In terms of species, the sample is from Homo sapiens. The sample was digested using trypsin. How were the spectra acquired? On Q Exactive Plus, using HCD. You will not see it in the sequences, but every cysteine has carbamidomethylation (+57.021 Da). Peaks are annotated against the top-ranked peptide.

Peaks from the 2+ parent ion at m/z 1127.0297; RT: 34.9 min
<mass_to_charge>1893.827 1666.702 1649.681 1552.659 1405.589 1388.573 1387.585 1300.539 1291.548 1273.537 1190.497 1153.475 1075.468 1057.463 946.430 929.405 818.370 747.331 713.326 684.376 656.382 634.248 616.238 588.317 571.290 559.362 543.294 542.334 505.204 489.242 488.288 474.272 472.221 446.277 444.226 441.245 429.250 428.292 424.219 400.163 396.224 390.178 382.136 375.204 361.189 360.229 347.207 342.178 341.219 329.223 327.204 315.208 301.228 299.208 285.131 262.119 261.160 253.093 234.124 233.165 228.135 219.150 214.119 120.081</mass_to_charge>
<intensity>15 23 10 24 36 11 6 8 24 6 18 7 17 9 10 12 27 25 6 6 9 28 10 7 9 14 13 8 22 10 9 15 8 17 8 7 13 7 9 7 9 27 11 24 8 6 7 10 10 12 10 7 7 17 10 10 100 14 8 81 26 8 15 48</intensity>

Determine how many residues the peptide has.
20 residues long.

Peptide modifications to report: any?
No, there is none to report.

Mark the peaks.
- immonium F, 120.081
- VGG internal, 214.119
- LN internal, 228.135
- a2, 233.165
- NF-CO internal, 234.124
- DH internal, 253.093
- b2, 261.160
- NF internal, 262.119
- VGGL internal, 327.204
- GGLN internal, 342.178
- b3, 360.229
- FVGG internal, 361.189
- LNF internal, 375.204
- EDH internal, 382.136
- y3, 390.178
- DHF internal, 400.163
- a5, 446.277
- b5, 474.272
- y4, 505.204
- y5-H2O, 616.238
- y5, 634.248
- b7-NH3, 684.376
- y6, 747.331
- y7, 818.370
- y8-NH3, 929.405
- y8, 946.430
- y9-H2O, 1057.463
- y9, 1075.468
- y10, 1190.497
- y11-H2O, 1273.537
- y11, 1291.548
- y12-H2O, 1387.585
- y12-NH3, 1388.573
- y12, 1405.589
- y13, 1552.659
- y14-NH3, 1649.681
- y14, 1666.702
- y17, 1893.827

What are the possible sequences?
LFVGGLNFNTDEQALEDHFS - 0.99

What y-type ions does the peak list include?
y3, y4, y5, y6, y7, y8, y9, y10, y11, y12, y13, y14 and y17.

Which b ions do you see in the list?
b2, b3 and b5.

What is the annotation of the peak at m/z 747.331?
m/z 747.331 is assigned as y6, that is, the last 6 residues (LEDHFS), charge 1+.